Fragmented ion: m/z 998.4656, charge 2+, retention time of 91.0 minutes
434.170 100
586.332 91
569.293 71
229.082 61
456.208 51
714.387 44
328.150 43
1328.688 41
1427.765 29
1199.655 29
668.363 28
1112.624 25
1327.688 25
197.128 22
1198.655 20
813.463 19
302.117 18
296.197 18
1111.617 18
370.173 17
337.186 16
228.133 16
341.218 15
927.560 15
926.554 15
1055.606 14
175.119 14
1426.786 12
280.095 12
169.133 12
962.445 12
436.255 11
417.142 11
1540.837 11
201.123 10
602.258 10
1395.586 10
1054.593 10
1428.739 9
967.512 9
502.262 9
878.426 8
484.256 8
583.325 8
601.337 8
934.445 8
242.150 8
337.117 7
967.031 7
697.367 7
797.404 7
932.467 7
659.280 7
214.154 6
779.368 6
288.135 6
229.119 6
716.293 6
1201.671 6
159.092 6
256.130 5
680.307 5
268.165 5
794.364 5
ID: FSAPVVPSSFNFGGPAPGM[Oxidation]N (high)
Modified residues: oxidation on M19 | Elemental formula: C91H130N22O27S | Monoisotopic mass: 1994.9196 Da | Explained intensity: 19% | Bonds covered: 8 of 19 | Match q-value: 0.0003 | Source protein: Importin-7 (IPO7, O95373) | Taxon: Homo sapiens | Observed mass: 1994.917 Da | Residues whose order the peaks leave open: F1-V5, P7-F12, P15-A16, M19-N20
Fragment ions:
| m/z | ion |
|---|---|
| 280.095 | y2 |
| 288.135 | b3-H2O |
| 337.117 | y3 |
| 370.173 | y4-CH4SO |
| 417.142 | y4-NH3 |
| 434.170 | y4 |
| 484.256 | b5-H2O |
| 502.262 | b5 |
| 583.325 | b6-H2O |
| 601.337 | b6 |
| 602.258 | y6 |
| 659.280 | y7 |
| 716.293 | y8 |
| 1395.586 | y14 |

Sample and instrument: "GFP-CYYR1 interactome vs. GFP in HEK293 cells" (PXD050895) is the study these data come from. Sample organism: Homo sapiens. Sample conditions: strain: HEK293; material: cell lysate; extract: GFP-Trap affinity pull-down. For digestion, trypsin was used. Mass spectrometer Q Exactive HF-X, fragmentation HCD.